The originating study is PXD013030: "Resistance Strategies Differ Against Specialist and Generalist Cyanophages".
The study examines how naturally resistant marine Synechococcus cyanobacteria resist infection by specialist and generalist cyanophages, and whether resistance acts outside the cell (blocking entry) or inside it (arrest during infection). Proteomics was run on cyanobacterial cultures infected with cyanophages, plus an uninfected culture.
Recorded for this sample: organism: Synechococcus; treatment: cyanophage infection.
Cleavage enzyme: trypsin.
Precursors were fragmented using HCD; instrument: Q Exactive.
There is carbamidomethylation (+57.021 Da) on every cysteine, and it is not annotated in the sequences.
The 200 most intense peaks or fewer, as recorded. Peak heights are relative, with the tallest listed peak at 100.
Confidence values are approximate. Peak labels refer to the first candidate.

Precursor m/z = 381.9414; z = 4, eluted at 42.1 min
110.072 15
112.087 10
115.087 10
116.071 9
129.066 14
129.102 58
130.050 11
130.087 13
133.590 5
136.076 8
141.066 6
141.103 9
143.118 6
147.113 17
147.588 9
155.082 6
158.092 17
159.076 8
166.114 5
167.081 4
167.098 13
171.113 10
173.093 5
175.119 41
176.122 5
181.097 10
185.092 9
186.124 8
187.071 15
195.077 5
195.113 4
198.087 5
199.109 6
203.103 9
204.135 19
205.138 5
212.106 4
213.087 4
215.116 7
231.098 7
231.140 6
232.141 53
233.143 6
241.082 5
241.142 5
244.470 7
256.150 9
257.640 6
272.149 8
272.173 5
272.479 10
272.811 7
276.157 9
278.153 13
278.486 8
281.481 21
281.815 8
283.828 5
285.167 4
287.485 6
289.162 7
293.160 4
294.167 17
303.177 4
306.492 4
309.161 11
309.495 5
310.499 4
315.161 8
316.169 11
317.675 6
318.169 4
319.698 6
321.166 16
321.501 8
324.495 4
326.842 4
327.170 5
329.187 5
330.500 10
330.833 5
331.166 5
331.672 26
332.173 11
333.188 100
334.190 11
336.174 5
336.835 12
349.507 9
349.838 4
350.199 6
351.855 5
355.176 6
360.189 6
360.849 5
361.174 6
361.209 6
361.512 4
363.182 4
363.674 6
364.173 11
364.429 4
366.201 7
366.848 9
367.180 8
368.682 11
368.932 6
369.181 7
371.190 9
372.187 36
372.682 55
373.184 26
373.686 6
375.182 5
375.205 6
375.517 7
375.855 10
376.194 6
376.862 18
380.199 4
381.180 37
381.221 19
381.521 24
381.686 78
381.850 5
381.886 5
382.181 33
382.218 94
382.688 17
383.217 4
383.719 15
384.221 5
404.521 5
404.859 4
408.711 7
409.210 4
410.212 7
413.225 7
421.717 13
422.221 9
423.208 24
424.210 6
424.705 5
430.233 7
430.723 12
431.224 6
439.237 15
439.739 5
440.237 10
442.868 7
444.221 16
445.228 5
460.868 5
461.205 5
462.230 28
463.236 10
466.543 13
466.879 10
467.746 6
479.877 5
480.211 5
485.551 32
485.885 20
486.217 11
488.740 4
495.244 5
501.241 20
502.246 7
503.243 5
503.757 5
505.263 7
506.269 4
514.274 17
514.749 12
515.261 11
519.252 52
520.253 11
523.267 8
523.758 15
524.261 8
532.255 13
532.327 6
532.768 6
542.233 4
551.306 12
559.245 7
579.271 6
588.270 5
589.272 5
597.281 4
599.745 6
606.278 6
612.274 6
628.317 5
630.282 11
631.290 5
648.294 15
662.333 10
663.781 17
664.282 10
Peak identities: 110.072 (imm. H); 112.087 (imm. R-NH3); 147.588 (b2 2+); 158.092 (y1-NH3); 167.098 (y3 2+); 175.119 (y1); 176.122 (y1 13C); 203.103 (b3-H2O 2+); 212.106 (b3 2+); 215.116 (y2-NH3); 232.141 (y2); 233.143 (y2 13C); 276.157 (b4 2+); 293.160 (b7 3+); 294.167 (b2); 316.169 (b5-NH3 2+); 333.188 (y3); 334.190 (y3 13C); 336.174 (b8 3+); 366.201 (b6-H2O 2+); 375.205 (b6 2+); 423.208 (b3); 424.210 (b3 13C); 430.233 (b7-H2O 2+); 430.723 (b7-NH3 2+); 431.224 (b7-NH3 2+ 13C); 439.237 (b7 2+); 439.739 (b7 2+ 13C); 444.221 (y4-H2O); 445.228 (y4-H2O 13C); 462.230 (y4); 463.236 (y4 13C); 495.244 (b8-NH3 2+); 501.241 (y5-H2O); 502.246 (y5-H2O 13C); 503.757 (b8 2+); 519.252 (y5); 520.253 (y5 13C); 523.267 (b9-H2O 2+); 523.758 (b9-NH3 2+); 524.261 (b9-NH3 2+ 13C); 551.306 (b4); 588.270 (b10-NH3 2+); 630.282 (y6-H2O); 631.290 (y6-H2O 13C); 648.294 (y6)
ID: RHEKPTQEGETGR
Chance of being right: 90%
Not ruled out: none found
Modified residues: none | Molecular formula: C61H101N23O23 | Calculated mass: 1523.7441 Da | Intensity explained: 30% | Bond coverage: 10 of 12 | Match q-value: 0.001 | Residues whose order the peaks leave open: R1-H2, P5-T6